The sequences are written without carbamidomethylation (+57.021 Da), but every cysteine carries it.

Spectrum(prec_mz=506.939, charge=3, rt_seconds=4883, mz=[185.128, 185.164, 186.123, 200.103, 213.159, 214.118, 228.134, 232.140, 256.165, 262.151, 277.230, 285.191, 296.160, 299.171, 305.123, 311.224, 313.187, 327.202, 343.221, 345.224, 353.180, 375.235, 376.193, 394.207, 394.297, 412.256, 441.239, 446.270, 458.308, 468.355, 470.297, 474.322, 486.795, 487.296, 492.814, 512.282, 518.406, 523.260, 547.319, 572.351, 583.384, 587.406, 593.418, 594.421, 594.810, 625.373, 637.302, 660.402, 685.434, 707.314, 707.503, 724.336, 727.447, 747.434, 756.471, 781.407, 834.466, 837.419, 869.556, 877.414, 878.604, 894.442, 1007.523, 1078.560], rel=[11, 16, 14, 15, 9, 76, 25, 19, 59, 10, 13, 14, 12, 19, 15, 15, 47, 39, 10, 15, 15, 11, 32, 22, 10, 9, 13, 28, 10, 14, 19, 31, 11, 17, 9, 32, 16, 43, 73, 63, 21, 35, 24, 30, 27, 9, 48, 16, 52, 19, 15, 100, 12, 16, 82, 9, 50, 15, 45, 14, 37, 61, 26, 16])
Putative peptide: (+43.01)-GLVQALGLSNFNSR, almost certain
Chemical formula: C65H107N21O21
Calculated mass: 1517.7950 Da
Share of listed intensity explained: 36%
Cleavages seen: 11 of 13
Protein: Aldo-keto reductase family 1 member A1 (AKR1A1, P14550)
Protein positions: 154-167
Observed mass: 1517.795 Da
Labelled peaks: 186.12 [a2] | 214.12 [b2] | 262.15 [y2] | 285.19 [a3] | 299.17 [int VQA] | 313.19 [b3] | 376.19 [y3] | 412.26 [int LVQA] | 512.28 [b5] | 523.26 [y4] | 594.81 [y11-H2O^2+] | 637.30 [y5] | 707.31 [y6-NH3] | 724.34 [y6] | 837.42 [y7] | 877.41 [y8-NH3] | 894.44 [y8] | 1007.52 [y9] | 1078.56 [y10]

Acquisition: The sample was taken from Homo sapiens. Recorded for this sample: strain: BT-474; material: cultured breast cancer cells; extract: full proteome, hydrophilic strong anion exchange fractionation; fraction: 2. Peptides were generated by digestion with trypsin. Tandem mass spectra were obtained by HCD.